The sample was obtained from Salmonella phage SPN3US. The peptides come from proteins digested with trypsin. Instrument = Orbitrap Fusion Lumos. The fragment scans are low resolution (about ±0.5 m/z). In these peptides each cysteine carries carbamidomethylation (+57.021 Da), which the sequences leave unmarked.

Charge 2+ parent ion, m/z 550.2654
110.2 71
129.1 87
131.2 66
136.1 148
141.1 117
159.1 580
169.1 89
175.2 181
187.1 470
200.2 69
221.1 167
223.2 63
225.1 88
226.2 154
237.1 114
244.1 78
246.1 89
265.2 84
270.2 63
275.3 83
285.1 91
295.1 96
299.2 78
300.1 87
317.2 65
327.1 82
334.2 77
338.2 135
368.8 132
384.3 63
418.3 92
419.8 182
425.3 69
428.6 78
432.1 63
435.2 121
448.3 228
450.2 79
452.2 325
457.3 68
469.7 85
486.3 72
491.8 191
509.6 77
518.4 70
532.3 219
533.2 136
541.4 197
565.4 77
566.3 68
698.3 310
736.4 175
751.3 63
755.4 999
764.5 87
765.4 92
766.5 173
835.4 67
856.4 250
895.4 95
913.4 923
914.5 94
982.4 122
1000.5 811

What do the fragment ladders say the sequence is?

The precursor is at m/z 550.2654, its charge is 2+, and its neutral mass is 1098.516 Da.

For the y series, read from the C-terminus and start from water plus a proton (19.018):
y1 175.2: +156.2 = R
y2 338.2: +163.0 = possibly Y
y3 452.2: +114.0 = N
y5 698.3: +246.1 = tentatively D + M, or F + V, or M(+15.99) + V, order unknown
y6 755.4: +57.1 = G
y7 856.4: +101.0 = T
y8 913.4: +57.0 = G
y9 1000.5: +87.1 = S
What is left from the last y ion to MH+: 99.0 = V

Series: b; read from: N-terminus; start: a proton (1.007):
b? 187.1: +186.1 = tentatively W, or A + D, or E + G, or S + V, order unknown
b? 244.1: +57.0 = G

So far the sequence reads VSGTG(246.1 Da)N(163.0 Da)R, with masses in place of the unread parts.

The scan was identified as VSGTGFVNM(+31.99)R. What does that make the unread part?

FV weighs 246.137, for the gap of 246.1.
M(+31.99) weighs 163.030, for the gap of 163.0.
Calculated mass 1098.513 Da; observed 1098.516 Da.

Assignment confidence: high, 85%
Identified fragments: 159.1: a2; 169.1: b2-H2O; 175.2: y1; 187.1: b2; 226.2: b3-H2O; 244.1: b3; 317.2: a4; 327.1: b4-H2O; 338.2: y2; 384.3: b5-H2O; 428.6: y7++; 435.2: y3-NH3; 452.2: y3; 457.3: y8++; 541.4: parent-H2O++; 698.3: y5; 755.4: y6; 856.4: y7; 895.4: y8-H2O; 913.4: y8; 914.5: y8 13C; 982.4: y9-H2O; 1000.5: y9